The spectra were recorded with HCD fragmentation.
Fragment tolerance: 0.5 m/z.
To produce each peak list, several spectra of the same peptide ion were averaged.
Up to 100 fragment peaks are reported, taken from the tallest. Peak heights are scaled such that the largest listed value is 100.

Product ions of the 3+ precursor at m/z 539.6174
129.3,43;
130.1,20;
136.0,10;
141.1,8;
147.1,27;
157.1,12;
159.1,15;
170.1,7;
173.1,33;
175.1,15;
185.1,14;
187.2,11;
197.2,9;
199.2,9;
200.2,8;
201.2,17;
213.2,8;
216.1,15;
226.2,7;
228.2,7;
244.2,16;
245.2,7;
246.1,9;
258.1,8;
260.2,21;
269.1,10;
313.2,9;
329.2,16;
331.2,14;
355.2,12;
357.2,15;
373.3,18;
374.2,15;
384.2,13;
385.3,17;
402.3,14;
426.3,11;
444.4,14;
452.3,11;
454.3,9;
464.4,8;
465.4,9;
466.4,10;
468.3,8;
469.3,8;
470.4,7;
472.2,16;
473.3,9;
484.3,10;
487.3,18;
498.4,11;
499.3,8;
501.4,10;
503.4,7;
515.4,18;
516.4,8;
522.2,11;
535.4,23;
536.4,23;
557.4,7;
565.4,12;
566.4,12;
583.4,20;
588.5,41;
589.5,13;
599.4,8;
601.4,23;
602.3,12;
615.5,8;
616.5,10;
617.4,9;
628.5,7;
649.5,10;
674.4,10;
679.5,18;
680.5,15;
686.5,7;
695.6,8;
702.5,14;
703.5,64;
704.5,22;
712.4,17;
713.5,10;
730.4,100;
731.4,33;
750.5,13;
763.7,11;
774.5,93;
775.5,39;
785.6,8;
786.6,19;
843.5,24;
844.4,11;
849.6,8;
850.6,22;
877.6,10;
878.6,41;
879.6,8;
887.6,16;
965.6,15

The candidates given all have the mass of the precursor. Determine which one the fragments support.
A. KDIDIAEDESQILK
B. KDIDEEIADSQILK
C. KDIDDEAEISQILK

Choose B, KDIDEEIADSQILK. Matched b and y ions stand at 14 for A, 19 for B and 12 for C.

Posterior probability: 0.99
Explained peaks: y1-H2O 129.3 | y1 147.1 | b2-H2O 226.2 | b2 244.2 | y2 260.2 | b3 357.2 | y3 373.3 | y8++ 444.4 | b4-H2O 454.3 | b4 472.2 | y4 501.4 | b9++ 515.4 | b5-H2O 583.4 | y5 588.5 | y5 13C 589.5 | b5 601.4 | b5 13C 602.3 | b12++ 679.5 | y6-NH3 686.5 | y6 703.5 | y6 13C 704.5 | b6-H2O 712.4 | b6-H2O 13C 713.5 | b6 730.4 | b6 13C 731.4 | y7 774.5 | y7 13C 775.5 | b7 843.5 | b7 13C 844.4 | y8 887.6